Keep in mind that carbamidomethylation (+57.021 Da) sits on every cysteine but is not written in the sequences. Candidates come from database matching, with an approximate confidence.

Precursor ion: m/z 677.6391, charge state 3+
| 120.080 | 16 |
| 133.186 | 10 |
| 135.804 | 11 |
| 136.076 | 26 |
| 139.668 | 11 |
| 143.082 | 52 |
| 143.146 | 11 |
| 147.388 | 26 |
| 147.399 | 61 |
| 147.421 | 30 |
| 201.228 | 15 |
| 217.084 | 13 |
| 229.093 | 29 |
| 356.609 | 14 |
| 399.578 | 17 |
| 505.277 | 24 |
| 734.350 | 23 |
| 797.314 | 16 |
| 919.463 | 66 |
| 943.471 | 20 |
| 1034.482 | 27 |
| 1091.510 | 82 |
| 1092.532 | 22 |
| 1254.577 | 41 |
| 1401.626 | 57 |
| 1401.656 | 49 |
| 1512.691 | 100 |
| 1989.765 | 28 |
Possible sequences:
1. AAGGNMQFYGN[+0.9840]GKNDFGGPK (0.90)
Modifications: deamidation on N11 | Molecular formula: C88H127N25O29S | Calculated mass: 2029.8952 Da | Error: +0.1 ppm | Backbone bonds with an ion: 8 of 19 | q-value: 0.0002 | Species: Trichoplusia ni | Observed mass: 2029.895 Da
Ions assigned:
| m/z | ion |
|---|---|
| 120.080 | Imm-F |
| 136.076 | Imm-Y |
| 143.082 | b2 |
| 229.093 | internal GGN |
| 505.277 | y5 |
| 734.350 | y7 |
| 919.463 | y9 |
| 1034.482 | y10 |
| 1091.510 | y11 |
| 1254.577 | y12 |
| 1401.656 | y13 |
| 1512.691 | y14-17 |

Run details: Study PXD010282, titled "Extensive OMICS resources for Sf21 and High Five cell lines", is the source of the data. Species in the dataset: Spodoptera frugiperda and Trichoplusia ni. enzyme=trypsin. The software merged each recognised isotope cluster into one peak at charge 1.